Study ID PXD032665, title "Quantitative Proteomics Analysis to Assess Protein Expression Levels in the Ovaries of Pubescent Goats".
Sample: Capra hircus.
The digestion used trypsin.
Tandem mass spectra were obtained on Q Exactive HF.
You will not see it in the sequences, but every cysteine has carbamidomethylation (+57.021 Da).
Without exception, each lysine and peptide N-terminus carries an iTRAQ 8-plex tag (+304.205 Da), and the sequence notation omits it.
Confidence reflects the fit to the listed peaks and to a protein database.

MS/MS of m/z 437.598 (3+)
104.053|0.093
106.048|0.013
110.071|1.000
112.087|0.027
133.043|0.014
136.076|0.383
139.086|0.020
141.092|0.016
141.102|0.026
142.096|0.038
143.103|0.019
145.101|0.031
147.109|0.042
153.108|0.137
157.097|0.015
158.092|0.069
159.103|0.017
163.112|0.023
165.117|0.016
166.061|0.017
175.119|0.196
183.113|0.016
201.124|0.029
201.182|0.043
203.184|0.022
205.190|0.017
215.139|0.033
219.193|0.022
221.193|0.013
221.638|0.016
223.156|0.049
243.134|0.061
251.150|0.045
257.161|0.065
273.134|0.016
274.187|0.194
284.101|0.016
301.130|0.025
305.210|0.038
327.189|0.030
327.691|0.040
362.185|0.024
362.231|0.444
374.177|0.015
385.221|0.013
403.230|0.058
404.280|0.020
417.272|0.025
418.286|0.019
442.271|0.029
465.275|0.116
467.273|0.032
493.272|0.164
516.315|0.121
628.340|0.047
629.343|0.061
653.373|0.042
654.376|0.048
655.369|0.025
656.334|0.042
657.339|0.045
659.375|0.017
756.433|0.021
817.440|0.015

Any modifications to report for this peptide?
Nope.

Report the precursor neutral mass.
1309.772 Da; that is (m/z − 1.00728) times 3.

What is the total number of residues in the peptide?
9 residues.

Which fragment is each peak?
175.119 is y1+; 274.187 is y2+; 659.375 is y6+; 756.433 is y7+; 442.271 is b1+; 221.638 is b1++; 362.231 is b4++; 158.092 is y1-NH3+; 257.161 is y2-NH3+; 183.113 is int. SL-H2O; 201.124 is int. SL; 110.071 is Imm-H; 112.087 is Imm-R-NH3; 305.210 is intact tag

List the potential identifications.
HIPASLNVR (very likely, 95%)
Probably mixed in: GMYHLEVR, charge 3, m/z 436.90; its peaks: 403.230 is y3+; 493.272 is b2+; 516.315 is y4+; 653.373 is y5+; 656.334 is b3+